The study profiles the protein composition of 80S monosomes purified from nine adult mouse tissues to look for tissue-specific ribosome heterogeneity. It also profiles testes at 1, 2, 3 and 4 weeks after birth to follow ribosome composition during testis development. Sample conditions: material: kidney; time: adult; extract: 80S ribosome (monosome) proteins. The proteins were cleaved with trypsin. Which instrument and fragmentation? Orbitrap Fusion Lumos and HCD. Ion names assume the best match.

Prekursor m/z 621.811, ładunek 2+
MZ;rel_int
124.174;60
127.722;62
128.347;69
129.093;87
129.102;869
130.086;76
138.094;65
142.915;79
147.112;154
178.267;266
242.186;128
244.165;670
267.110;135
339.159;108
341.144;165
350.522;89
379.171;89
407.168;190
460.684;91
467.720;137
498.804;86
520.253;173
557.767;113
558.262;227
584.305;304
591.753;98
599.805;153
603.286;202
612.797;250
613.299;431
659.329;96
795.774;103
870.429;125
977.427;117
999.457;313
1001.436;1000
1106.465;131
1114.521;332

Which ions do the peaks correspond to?
- 147.112: y1 +K
- 244.165: y2 +P
- 584.305: y5 +PNE
- 1001.436: y9
- 1114.521: y10 +I
- 557.767: y10++
- 242.186: b2 +KI
- 659.329: b6
- 870.429: b8 +PN
- 999.457: b9 +E
- 129.102: y1-H2O
- 130.086: y1-NH3
- 612.797: parent-H2O++
- 613.299: parent-NH3++
- 341.144: internal-EPN

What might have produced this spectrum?
KIGAC(cam)EPNEPK - near certain, 99%